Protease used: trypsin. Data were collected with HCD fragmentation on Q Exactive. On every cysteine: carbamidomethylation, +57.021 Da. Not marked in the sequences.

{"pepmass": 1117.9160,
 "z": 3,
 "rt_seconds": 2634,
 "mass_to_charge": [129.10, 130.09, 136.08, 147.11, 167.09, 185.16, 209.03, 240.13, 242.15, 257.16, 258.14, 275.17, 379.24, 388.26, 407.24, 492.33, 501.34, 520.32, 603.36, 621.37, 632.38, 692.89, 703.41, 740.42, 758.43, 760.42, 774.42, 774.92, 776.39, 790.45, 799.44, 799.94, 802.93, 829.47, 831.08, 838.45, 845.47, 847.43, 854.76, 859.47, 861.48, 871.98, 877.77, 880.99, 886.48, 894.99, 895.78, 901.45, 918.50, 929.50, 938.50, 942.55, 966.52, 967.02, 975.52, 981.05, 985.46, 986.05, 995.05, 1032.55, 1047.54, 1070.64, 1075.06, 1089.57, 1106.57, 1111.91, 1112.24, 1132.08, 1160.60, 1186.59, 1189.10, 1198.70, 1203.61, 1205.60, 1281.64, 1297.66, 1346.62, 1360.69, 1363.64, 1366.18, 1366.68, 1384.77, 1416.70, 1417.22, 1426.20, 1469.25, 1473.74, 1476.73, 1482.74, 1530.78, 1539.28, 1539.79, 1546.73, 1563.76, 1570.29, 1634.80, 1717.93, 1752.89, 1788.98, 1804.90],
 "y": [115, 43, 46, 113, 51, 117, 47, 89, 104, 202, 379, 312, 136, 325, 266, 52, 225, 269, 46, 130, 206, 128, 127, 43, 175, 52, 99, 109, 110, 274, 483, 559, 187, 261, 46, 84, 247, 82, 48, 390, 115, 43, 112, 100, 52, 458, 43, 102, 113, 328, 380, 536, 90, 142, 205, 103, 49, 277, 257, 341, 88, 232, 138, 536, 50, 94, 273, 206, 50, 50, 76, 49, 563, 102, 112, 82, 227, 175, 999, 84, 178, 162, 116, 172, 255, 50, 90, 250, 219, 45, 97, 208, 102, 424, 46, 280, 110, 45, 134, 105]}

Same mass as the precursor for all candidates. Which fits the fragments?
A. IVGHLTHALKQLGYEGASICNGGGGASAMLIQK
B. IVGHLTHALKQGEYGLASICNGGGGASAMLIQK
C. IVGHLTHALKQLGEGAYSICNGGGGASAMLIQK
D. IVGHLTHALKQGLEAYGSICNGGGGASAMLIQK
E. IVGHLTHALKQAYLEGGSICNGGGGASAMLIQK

B, which is IVGHLTHALKQGEYGLASICNGGGGASAMLIQK. Matched b and y ions: 45 for A, 50 for B, 42 for C, 42 for D and 42 for E.

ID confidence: 99%
Peak annotations: 147.11 -> y1, 275.17 -> y2, 388.26 -> y3, 501.34 -> y4, 632.38 -> y5, 703.41 -> y6, 790.45 -> y7, 861.48 -> y8, 918.50 -> y9, 975.52 -> y10, 1032.55 -> y11, 1089.57 -> y12, 1203.61 -> y13, 1363.64 -> y14, 1476.73 -> y15, 1563.76 -> y16, 1634.80 -> y17, 1804.90 -> y19, 1205.60 -> y24++, 1297.66 -> y26++, 1366.18 -> y27++, 1416.70 -> y28++, 1570.29 -> y31++, 407.24 -> b4, 520.32 -> b5, 621.37 -> b6, 758.43 -> b7, 829.47 -> b8, 942.55 -> b9, 1070.64 -> b10, 1198.70 -> b11, 1384.77 -> b13, 692.89 -> b13++, 774.42 -> b14++, 802.93 -> b15++, 1717.93 -> b16, 859.47 -> b16++, 1788.98 -> b17, 894.99 -> b17++, 938.50 -> b18++, 995.05 -> b19++, 1075.06 -> b20++, 1132.08 -> b21++, 1160.60 -> b22++, 1189.10 -> b23++, 1281.64 -> b26++, 1360.69 -> b28++, 1426.20 -> b29++, 1482.74 -> b30++, 1539.28 -> b31++, 129.10 -> y1-H2O, 130.09 -> y1-NH3, 257.16 -> y2-H2O, 258.14 -> y2-NH3, 1186.59 -> y13-NH3, 1346.62 -> y14-NH3, 1546.73 -> y16-NH3, 603.36 -> b6-H2O, 740.42 -> b7-H2O, 886.48 -> b17-NH3++, 929.50 -> b18-H2O++, 986.05 -> b19-H2O++, 1473.74 -> b30-H2O++, 185.16 -> a2, 379.24 -> a4, 492.33 -> a5, 1111.91 -> prec-H2O+++, 1112.24 -> prec-NH3+++, 242.15 -> int. IQ, 136.08 -> Y immonium, 774.92 -> b14++ isotope, 1366.68 -> y27++ isotope, 1539.79 -> b31++ isotope